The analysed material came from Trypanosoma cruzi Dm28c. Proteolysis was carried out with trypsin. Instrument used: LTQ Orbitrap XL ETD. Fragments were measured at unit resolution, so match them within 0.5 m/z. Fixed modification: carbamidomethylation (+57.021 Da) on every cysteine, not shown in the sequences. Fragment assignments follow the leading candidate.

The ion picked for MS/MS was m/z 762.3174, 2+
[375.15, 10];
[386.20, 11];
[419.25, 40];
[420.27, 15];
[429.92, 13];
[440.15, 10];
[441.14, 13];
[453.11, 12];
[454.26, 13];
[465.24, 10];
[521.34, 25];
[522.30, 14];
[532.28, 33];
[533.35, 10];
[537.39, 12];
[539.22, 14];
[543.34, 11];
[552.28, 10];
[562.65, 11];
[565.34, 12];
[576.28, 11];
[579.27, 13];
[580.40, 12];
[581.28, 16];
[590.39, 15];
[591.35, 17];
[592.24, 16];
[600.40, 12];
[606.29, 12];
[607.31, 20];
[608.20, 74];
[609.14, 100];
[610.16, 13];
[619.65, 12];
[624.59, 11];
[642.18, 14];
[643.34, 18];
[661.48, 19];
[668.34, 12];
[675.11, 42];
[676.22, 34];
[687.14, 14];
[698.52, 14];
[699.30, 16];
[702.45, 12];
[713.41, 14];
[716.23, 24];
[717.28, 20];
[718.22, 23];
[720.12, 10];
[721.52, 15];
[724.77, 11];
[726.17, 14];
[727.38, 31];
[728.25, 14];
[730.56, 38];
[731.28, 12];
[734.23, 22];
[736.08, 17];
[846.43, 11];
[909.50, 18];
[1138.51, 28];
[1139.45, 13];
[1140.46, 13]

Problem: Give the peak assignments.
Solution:
386.20: b_4
419.25: y_3
420.27: y_3 M+1
532.28: y_4
533.35: y_4 M+1
643.34: y_5-H2O
661.48: y_5
909.50: y_7
1138.51: y_9
1139.45: y_9 M+1

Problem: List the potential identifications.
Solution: GNDVNDM[Oxidation]TEIEDR 99%

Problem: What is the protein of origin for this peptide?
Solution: Squalene monooxygenase (TCDM_04105, V5BRL1), residues 383 to 395.

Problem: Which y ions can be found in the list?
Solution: y3, y4, y5, y7 and y9.

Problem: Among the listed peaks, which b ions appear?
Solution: b4.

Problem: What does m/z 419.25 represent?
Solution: You are looking at y_3 at m/z 419.25, which corresponds to the last 3 residues (EDR), charge 1+.